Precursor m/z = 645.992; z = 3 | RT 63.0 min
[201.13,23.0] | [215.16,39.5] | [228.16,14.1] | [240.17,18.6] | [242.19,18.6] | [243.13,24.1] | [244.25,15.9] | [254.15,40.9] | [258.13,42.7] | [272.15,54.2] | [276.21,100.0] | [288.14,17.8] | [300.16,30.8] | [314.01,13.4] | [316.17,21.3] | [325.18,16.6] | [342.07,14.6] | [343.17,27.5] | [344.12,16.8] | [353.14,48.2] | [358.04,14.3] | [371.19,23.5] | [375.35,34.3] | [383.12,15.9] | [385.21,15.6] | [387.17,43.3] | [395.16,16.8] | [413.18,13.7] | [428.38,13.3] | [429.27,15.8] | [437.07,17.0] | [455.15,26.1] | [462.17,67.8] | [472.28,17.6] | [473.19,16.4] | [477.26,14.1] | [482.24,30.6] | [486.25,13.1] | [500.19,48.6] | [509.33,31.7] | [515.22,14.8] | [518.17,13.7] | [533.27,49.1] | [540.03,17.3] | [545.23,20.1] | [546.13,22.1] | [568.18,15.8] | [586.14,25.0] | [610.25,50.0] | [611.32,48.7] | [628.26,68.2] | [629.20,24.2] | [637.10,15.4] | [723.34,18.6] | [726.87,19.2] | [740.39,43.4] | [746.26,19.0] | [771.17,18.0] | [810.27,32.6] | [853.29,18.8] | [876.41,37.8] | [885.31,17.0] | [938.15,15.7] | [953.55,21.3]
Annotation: 215.16 (a2) | 243.13 (b2) | 358.04 (b3) | 455.15 (b4-H2O) | 500.19 (b9(2+)) | 509.33 (y4) | 568.18 (b5-H2O) | 586.14 (b5) | 610.25 (y5) | 723.34 (y6) | 810.27 (y7) | 885.31 (b8)
Assignment: EIDDILADLQSLTSQM(ox)K, probability 99%
Modified residues: oxidation on M16
Molecular formula: C81H138N20O32S
Share of listed intensity explained: 20%
Bonds covered: 9 of 16
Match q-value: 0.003
From protein: Chromosome-anchoring protein RacA (racA, P45870)
Location: 136-152
Taxon: Bacillus subtilis
Observed mass: 1934.954 Da

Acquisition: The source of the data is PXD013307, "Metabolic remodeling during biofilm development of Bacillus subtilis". Derived from Bacillus subtilis subsp. subtilis NCIB 3610 = ATCC 6051 = DSM 10. Recorded for this sample: strain: NCIB 3610; material: pellicle biofilm cells; time: 28 h. The digestion used trypsin. Acquired with HCD fragmentation. Fragments were measured at unit resolution, so match them within 0.5 m/z.